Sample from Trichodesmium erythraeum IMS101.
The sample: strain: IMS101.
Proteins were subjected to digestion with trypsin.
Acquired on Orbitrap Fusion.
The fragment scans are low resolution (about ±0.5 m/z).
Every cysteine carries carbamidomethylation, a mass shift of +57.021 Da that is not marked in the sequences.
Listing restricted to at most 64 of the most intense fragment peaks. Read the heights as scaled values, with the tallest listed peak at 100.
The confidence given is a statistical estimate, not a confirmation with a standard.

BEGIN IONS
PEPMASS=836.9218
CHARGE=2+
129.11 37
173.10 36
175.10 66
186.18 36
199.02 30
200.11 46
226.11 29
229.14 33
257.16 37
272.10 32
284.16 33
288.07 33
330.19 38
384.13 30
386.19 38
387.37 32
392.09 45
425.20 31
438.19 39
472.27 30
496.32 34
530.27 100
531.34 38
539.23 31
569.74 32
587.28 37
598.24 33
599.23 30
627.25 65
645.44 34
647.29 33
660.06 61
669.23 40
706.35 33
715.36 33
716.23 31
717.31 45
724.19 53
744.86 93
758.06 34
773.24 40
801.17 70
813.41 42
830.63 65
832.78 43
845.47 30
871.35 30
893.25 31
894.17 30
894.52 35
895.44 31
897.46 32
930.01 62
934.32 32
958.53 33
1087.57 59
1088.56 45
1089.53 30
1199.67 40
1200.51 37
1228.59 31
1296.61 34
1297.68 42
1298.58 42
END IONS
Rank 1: GQATDIEIEAN[+0.9840]EILR
Probability: 0.98
Theoretical neutral mass: 1671.8315 Da | Error: -1.5 ppm | Backbone bonds with an ion: 9 of 14 | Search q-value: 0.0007 | Protein match: ATP-dependent Clp protease proteolytic subunit (clpP, Q116I0) | Neutral mass: 1671.829 Da | Stretches of unproven order: G1-Q2, T4-I6, E9-A10, E12-I13
Matched peaks: 175.10 y1+; 186.18 b2+; 229.14 a3+; 257.16 b3+; 288.07 y2+; 530.27 y4+; 531.34 y4+ 13C; 645.44 y5+; 715.36 b7+; 845.47 y7+; 958.53 y8+; 1087.57 y9+; 1088.56 y9+ 13C